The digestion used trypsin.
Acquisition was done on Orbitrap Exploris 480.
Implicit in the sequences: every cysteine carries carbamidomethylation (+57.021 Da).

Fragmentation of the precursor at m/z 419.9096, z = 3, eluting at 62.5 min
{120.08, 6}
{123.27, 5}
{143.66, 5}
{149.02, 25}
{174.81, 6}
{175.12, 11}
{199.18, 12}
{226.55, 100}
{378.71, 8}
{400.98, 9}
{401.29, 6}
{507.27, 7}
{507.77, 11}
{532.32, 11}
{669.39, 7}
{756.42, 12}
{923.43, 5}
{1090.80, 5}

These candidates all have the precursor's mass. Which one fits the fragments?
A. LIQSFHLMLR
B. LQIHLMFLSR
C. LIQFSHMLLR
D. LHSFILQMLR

Answer C: LIQFSHMLLR.

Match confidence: very strong
Peak assignments:
mz,ion
120.08,Imm-F
175.12,y1
199.18,a2
378.71,y6(2+)
401.29,y3
507.27,y8-H2O(2+)
507.77,y8-NH3(2+)
532.32,y4
669.39,y5
756.42,y6